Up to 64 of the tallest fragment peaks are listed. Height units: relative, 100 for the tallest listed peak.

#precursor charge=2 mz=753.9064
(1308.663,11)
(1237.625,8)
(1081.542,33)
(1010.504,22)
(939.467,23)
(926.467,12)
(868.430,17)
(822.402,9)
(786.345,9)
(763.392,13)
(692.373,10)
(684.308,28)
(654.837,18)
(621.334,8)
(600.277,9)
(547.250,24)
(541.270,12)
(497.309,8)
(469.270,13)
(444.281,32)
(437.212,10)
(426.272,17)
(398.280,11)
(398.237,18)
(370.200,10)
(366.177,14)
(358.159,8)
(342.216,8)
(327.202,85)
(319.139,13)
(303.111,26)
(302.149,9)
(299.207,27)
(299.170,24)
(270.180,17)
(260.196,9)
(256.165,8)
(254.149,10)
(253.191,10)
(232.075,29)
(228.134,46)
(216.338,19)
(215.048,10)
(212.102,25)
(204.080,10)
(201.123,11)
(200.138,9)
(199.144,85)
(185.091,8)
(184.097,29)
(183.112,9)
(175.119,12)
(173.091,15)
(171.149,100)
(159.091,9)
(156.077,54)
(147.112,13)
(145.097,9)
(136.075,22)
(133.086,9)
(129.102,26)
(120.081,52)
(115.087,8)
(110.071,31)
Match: VVAGVAAALAHK(succ)YH
How sure: near certain
Error: -0.5 ppm | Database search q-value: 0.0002 | Residues the ladder does not order: L9-A10
Annotated peaks: H immonium (110.071) | Y immonium (136.075) | y1 (156.077) | a2 (171.149) | b2 (199.144) | int VAG (228.134) | int AAL (256.165) | b3 (270.180) | int AGVA (299.170) | a4 (299.207) | y2 (319.139) | b4 (327.202) | int HK(succ) (366.177) | b5 (426.272) | int AHK(succ) (437.212) | b6 (497.309) | y9(2+) (541.270) | y3 (547.250) | int AHK(succ)Y (600.277) | y12(2+) (654.837) | y4 (684.308) | y6 (868.430) | y7 (939.467) | y8 (1010.504) | y9 (1081.542) | y11 (1237.625) | y12 (1308.663)

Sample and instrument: The sample derives from Mus musculus. Experimental condition: strain: C57BL/6; material: brain tissue; treatment: sham (saline injection); time: 3 days after surgery; extract: succinyllysine-enriched peptides. Proteolysis was carried out with trypsin. Instrument used: Q Exactive HF. Fragmentation used: HCD.